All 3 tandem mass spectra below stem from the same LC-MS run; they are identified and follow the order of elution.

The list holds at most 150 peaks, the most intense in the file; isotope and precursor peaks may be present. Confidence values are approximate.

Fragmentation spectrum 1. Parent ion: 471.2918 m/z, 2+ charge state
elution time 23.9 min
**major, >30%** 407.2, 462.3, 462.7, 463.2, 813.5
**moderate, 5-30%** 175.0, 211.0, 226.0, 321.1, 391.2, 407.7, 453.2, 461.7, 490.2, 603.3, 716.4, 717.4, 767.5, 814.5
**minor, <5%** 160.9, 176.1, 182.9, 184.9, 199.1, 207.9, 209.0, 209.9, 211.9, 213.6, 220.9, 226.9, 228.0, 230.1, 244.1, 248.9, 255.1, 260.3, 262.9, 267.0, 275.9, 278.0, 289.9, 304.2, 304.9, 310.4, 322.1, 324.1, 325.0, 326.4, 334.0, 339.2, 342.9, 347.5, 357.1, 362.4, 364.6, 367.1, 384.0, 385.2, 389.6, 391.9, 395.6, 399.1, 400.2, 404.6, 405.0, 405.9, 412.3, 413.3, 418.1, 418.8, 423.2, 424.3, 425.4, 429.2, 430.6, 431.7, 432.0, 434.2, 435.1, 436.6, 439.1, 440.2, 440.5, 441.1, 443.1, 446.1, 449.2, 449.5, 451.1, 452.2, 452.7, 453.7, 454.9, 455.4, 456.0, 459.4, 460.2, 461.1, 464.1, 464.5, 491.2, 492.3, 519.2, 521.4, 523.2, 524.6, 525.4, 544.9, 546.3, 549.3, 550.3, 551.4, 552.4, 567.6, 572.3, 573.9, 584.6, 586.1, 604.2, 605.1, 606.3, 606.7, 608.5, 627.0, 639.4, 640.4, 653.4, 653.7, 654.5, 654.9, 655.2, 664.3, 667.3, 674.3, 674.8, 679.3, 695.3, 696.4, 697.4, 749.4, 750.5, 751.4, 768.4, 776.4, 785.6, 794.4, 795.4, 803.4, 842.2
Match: KPLLVTDR
How sure: very high, 99%
Other possibilities: none
PTMs: none
Chemical formula: C42H76N12O12
Neutral mass: 940.569 Da
Annotated peaks: parent-H2O++ = 462.7, y7 = 813.5, y7++ = 407.2, y7 M+1 = 814.5, y5 = 603.3, y6 = 716.4, y4 = 490.2, b7 = 767.5, y6 M+1 = 717.4, y1 = 175.0, b3-H2O = 321.1, y3 = 391.2, b2 = 226.0, b7 M+1 = 768.4, b4 = 452.2, b2-NH3 = 209.0, y5 M+1 = 604.2, y4 M+1 = 491.2, b5 = 551.4, b3 = 339.2, b7-NH3 = 750.5, b7-H2O = 749.4, b5 M+1 = 552.4, b7-NH3 M+1 = 751.4

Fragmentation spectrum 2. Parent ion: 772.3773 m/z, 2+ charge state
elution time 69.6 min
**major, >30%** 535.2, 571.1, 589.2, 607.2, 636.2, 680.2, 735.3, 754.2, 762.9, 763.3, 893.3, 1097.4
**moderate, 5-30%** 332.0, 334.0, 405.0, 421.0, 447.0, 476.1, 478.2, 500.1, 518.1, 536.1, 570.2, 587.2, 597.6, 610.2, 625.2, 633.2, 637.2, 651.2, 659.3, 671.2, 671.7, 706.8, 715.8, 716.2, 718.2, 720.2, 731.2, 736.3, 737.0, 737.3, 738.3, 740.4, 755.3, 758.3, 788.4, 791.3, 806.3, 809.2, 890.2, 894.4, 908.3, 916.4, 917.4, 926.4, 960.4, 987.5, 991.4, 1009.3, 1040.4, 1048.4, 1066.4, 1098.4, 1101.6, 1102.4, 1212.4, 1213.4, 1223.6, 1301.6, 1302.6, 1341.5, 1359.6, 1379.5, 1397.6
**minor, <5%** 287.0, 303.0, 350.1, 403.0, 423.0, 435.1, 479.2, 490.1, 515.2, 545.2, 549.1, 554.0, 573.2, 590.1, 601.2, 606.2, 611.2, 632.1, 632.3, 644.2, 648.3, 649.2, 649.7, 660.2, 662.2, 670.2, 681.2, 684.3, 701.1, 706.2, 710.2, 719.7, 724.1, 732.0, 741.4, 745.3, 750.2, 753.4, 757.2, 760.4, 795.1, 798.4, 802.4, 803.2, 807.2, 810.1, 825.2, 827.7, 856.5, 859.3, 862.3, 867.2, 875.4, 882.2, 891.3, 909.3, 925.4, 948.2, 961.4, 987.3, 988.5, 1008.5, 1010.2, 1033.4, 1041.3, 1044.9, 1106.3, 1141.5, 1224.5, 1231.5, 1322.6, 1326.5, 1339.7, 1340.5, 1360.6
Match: IAFDGM(ox)SAVTGPYAK
How sure: very high, 99%
Other possibilities: none
PTMs: oxidation on M6
Chemical formula: C69H106N16O22S
Neutral mass: 1542.740 Da
Annotated peaks: y13++ = 680.2, y6 = 636.2, y12++ = 607.2, parent-H2O++ = 763.3, y5 = 535.2, y11 = 1097.4, y9 = 893.3, y7 = 735.3, y12 = 1212.4, y8 = 806.3, y13-H2O++ = 671.2, b9 = 908.3, y14++ = 715.8, y5-NH3 = 518.1, y4 = 478.2, b9-H2O = 890.2, b6 = 651.2, b10 = 1009.3, y6 M+1 = 637.2, y10 = 1040.4, b4 = 447.0, b11 = 1066.4, y7 M+1 = 736.3, b10-H2O = 991.4, y11 M+1 = 1098.4, y13 = 1359.6, b7 = 738.3, y12 M+1 = 1213.4, y9 M+1 = 894.4, b8 = 809.2, b14 = 1397.6, b3 = 332.0, b14-H2O = 1379.5, a5 = 476.1, b11-H2O = 1048.4, b6-H2O = 633.2, b7-H2O = 720.2, b8-H2O = 791.3, y13-H2O = 1341.5, b9 M+1 = 909.3, y13 M+1 = 1360.6, y10 M+1 = 1041.3, b8 M+1 = 810.1, y8 M+1 = 807.2, y4 M+1 = 479.2, b10 M+1 = 1010.2, b9-H2O M+1 = 891.3, b13 = 1326.5

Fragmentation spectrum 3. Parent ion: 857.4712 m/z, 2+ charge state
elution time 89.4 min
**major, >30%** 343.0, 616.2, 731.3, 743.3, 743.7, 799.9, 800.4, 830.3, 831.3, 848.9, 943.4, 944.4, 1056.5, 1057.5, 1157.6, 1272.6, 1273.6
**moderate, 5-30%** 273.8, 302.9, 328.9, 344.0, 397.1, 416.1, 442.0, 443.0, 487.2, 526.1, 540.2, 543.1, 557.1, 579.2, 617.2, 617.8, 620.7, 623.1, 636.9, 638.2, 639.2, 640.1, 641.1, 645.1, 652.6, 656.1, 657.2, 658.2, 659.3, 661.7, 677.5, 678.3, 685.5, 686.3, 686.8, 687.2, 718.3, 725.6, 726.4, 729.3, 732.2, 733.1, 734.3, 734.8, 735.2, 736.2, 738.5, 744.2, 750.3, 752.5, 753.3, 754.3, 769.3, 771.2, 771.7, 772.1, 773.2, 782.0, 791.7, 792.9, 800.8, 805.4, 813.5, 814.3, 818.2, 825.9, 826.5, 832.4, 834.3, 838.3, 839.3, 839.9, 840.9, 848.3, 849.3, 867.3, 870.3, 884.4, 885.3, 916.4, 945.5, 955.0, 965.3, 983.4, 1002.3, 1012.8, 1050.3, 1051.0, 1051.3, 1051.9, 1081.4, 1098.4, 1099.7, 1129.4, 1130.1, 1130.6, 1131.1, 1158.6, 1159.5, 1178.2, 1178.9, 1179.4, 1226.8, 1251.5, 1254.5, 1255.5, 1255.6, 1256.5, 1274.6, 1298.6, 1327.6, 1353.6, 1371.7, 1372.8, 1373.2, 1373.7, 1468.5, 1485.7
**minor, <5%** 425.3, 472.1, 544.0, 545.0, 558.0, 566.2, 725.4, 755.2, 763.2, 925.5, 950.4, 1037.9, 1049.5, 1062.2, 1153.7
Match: DINVDTLIVDEALKR
How sure: very high, 99%
Other possibilities: none
PTMs: none
Chemical formula: C74H128N20O26
Neutral mass: 1712.928 Da
Annotated peaks: y7 = 830.3, y11 = 1272.6, y8 = 943.4, y5 = 616.2, y6 = 731.3, y11 M+1 = 1273.6, y10 = 1157.6, y13++ = 743.3, y8 M+1 = 944.4, y7 M+1 = 831.3, b3 = 343.0, y14++ = 799.9, y9 = 1056.5, b7 = 771.2, y6 M+1 = 732.2, y5 M+1 = 617.2, y10 M+1 = 1158.6, b7-H2O = 753.3, b8 = 884.4, y12++ = 686.3, b6 = 658.2, b4 = 442.0, b8-NH3 = 867.3, b5 = 557.1, b9 = 983.4, b8 M+1 = 885.3, y10++ = 579.2, b10 = 1098.4, b6-NH3 = 641.1, y4 = 487.2, parent-H2O++ = 848.3, b5-NH3 = 540.2, y11++ = 636.9, y12 M+1 = 1372.8, y12 = 1371.7, y3 = 416.1, b10-NH3 = 1081.4, y13 = 1485.7, b12 = 1298.6, b4 M+1 = 443.0, y12-H2O = 1353.6, b5 M+1 = 558.0, y8-H2O = 925.5

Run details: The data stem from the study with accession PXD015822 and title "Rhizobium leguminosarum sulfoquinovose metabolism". Source organism: Rhizobium cf. leguminosarum. Conditions of this sample: material: whole cell lysate; treatment: sulfoquinovose. For digestion, trypsin was used. Acquisition: CID on LTQ Orbitrap Elite. Fragment m/z values are accurate only to about 0.5.